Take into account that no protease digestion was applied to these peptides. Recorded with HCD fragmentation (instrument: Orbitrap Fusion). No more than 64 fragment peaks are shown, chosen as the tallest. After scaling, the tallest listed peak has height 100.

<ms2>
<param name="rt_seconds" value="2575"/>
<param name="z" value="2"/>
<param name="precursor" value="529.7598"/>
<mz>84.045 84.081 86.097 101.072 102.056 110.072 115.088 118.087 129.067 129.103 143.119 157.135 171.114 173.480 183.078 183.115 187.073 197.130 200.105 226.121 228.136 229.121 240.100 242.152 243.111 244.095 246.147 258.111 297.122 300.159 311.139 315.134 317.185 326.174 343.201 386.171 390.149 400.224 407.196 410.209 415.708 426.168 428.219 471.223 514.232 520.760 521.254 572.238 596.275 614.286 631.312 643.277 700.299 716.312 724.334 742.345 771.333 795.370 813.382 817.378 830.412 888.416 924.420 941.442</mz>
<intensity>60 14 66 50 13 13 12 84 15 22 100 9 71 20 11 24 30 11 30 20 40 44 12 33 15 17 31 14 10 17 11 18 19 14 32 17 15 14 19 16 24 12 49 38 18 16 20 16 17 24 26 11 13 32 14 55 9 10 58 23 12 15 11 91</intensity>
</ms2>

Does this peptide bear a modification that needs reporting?
None to report.

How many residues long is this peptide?
It contains 11 residues.

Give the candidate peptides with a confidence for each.
1. GLAGEGEQAQV 99%

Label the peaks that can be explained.
84.05 (immonium E-H2O), 86.10 (immonium L/I), 101.07 (immonium Q), 102.06 (immonium E), 118.09 (y1), 129.07 (int. AG), 143.12 (a2), 171.11 (b2), 187.07 (int. GE), 200.11 (int. QA), 228.14 (y2-H2O), 229.12 (y2-NH3), 240.10 (int. EQ-H2O), 242.15 (b3), 244.10 (int. GEG), 246.15 (y2), 258.11 (int. EQ), 297.12 (int. GEQ-H2O), 300.16 (y3-NH3), 315.13 (int. GEQ), 317.19 (y3), 386.17 (int. GEQA), 400.22 (a5), 410.21 (b5-H2O), 428.22 (b5), 520.76 (parent-H2O^2+), 521.25 (parent-NH3^2+), 596.28 (b7-H2O), 614.29 (b7), 631.31 (y6), 724.33 (b8-H2O), 742.35 (b8), 795.37 (b9-H2O), 813.38 (b9), 817.38 (y8), 888.42 (y9), 924.42 (b10-NH3), 941.44 (b10)

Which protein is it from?
Transcription factor E4F1 (E4F1, Q66K89), residues 172 to 182.

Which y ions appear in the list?
y1, y2, y3, y6, y8 and y9.

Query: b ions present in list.
b2, b3, b5, b7, b8, b9 and b10.